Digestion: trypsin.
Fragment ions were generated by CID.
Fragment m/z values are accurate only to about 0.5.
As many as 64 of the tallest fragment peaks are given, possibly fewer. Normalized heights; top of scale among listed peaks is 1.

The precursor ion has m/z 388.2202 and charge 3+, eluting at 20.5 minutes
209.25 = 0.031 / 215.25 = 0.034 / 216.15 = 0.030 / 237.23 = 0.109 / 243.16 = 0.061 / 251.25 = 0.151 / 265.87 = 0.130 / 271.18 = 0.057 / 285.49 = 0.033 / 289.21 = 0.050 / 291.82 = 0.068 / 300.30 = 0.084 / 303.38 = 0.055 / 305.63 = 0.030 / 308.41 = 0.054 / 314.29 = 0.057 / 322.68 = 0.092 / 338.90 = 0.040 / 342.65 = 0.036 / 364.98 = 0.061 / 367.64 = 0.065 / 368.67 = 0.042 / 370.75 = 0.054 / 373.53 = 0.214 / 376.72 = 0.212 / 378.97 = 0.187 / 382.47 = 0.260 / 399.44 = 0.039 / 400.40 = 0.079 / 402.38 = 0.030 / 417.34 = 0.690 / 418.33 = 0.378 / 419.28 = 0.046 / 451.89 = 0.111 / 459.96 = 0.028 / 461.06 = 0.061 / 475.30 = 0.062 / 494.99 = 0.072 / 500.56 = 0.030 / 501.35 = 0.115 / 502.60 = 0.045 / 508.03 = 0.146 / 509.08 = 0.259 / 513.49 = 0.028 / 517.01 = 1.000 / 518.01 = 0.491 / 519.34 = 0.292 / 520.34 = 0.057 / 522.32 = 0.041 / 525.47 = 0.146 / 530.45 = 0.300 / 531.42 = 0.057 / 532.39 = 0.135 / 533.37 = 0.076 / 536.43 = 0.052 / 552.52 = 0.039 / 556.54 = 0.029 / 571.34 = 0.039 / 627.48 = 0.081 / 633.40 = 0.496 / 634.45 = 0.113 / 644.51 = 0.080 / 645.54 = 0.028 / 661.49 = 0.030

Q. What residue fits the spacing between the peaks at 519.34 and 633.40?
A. They sit 114.06 apart, and that matches asparagine (N) (residue mass 114.04).

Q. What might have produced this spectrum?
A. (cam)-RGFTNINRK [good, 90%]

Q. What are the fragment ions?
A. y3 (417.34) | b5 (633.40) | y4 (530.45) | b4 (519.34) | prec-H2O^3 (382.47) | b8^2 (509.08) | y6^2 (373.53) | b4-H2O^2 (251.25) | y4^2 (265.87) | b4-H2O (501.35) | b5+i (634.45) | y5^2 (322.68) | y5-NH3 (627.48) | y5 (644.51) | y8^2 (475.30) | y4+i (531.42) | b2 (271.18) | b4+i (520.34) | y2 (303.38) | y5+i (645.54)

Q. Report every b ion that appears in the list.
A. b2, b4, b5 and b8.

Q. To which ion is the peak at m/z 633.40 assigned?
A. m/z 633.40 corresponds to b5, i.e. the first 5 residues (RGFTN), charge 1+.